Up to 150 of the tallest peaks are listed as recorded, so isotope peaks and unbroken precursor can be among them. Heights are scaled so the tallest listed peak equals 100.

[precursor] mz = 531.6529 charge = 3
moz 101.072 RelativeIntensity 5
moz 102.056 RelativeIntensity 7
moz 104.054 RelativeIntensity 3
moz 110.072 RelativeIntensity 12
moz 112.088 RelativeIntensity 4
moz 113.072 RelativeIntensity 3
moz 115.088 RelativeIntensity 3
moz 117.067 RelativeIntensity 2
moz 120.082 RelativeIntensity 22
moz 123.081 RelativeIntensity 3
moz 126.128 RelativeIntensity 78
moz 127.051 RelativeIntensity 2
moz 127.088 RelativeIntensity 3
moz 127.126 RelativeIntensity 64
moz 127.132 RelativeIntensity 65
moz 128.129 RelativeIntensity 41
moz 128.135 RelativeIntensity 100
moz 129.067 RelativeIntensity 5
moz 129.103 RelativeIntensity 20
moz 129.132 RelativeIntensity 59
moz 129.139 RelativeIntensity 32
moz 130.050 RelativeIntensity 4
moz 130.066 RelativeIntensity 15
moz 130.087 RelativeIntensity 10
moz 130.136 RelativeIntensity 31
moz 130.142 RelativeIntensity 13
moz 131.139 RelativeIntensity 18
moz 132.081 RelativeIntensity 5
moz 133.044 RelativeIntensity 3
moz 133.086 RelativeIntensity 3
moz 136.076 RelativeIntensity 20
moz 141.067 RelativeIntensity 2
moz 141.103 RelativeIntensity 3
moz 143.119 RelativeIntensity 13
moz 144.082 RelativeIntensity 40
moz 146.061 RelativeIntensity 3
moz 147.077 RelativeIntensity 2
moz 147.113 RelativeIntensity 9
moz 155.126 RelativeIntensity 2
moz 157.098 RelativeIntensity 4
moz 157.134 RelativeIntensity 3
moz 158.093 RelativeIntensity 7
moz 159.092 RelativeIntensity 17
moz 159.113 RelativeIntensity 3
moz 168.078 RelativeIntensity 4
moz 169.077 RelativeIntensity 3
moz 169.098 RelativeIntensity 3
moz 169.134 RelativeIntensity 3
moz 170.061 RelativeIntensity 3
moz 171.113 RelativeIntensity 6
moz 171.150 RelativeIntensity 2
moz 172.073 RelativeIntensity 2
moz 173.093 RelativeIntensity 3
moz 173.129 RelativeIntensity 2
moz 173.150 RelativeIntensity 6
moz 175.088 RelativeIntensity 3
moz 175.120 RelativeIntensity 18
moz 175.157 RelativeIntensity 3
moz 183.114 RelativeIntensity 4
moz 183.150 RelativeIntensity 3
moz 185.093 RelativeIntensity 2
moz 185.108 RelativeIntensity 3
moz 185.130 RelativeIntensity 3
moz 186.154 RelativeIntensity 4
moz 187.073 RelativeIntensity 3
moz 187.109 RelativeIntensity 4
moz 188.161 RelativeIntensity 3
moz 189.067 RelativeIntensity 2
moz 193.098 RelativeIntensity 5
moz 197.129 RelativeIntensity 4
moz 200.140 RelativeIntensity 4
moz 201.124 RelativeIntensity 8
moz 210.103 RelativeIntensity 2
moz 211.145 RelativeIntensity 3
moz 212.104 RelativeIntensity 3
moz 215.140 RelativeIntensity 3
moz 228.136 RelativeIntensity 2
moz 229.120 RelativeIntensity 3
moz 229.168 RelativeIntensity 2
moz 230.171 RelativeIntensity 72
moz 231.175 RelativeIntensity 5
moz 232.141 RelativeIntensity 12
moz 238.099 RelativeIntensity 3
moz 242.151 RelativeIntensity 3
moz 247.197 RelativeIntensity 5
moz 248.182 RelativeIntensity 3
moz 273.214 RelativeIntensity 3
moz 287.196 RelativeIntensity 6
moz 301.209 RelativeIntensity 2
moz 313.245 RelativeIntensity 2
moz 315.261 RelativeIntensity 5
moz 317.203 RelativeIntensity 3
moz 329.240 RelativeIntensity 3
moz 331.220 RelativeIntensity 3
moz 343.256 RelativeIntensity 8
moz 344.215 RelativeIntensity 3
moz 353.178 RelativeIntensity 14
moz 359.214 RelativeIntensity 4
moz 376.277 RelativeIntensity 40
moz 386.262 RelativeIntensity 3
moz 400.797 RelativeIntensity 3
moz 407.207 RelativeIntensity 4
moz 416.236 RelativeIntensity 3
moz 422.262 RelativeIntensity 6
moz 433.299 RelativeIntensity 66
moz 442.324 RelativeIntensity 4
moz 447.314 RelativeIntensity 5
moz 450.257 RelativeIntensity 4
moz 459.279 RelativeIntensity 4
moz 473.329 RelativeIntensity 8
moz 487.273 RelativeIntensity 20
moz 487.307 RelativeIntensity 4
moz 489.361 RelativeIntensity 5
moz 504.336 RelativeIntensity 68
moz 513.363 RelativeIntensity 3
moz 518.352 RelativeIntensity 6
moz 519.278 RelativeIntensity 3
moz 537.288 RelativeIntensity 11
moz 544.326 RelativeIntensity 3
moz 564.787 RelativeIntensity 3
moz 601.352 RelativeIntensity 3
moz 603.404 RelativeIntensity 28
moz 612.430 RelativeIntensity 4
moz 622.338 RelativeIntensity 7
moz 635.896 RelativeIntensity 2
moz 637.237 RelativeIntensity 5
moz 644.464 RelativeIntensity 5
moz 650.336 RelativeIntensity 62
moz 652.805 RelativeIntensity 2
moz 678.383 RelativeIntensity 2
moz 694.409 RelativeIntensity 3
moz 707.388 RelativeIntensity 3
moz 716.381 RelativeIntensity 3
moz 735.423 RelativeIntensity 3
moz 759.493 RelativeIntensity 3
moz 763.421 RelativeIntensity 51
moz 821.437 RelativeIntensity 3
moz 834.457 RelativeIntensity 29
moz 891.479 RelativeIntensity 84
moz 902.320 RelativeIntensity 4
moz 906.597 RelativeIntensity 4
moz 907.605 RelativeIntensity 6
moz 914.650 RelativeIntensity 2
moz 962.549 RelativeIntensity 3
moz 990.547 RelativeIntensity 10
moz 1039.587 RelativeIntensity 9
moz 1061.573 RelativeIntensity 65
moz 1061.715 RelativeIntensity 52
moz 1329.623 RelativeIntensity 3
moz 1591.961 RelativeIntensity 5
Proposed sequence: [+229.1629]-EGAYLAGVVAGK[+229.1629] (0.99)
Theoretical neutral mass: 1591.9339 Da | Matched intensity: 65% | Cleavages seen: 11 of 11 | Protein match: ABC-type transporter, periplasmic component (H16_A0935, Q0KD40) | Measured neutral mass: 1591.937 Da | Peptide ends: one end was not made by the enzyme | Stretches of unproven order: none
What each peak is:
internal GA-CO	101.07
immonium E	102.06
tag reporter	126.13
tag reporter	127.13
tag reporter	127.13
tag reporter	128.13
tag reporter	128.14
internal GA	129.07
internal GV-CO	129.10
tag reporter	129.13
tag reporter	129.14
tag reporter	130.14
tag reporter	130.14
tag reporter	131.14
immonium Y	136.08
internal VA-CO	143.12
internal GV	157.10
internal LA-CO	157.13
internal VA	171.11
internal LA	185.13
internal AGV	228.14
cleaved tag	230.17
cleaved tag isotope	231.18
internal LAG	242.15
a1	331.22
b1	359.21
y1	376.28
b2	416.24
y2	433.30
a3	459.28
b3	487.27
y3-NH3	487.31
y3	504.34
y4	603.40
a4	622.34
b4	650.34
a5	735.42
y6	759.49
b5	763.42
b6	834.46
b7	891.48
a8	962.55
b8	990.55

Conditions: Sample origin: Cupriavidus necator H16. Recorded for this sample: strain: H16; material: cells. The sample was digested using trypsin. MS instrument: Q Exactive. Fragments with a clear isotope pattern were recalculated as singly charged ions.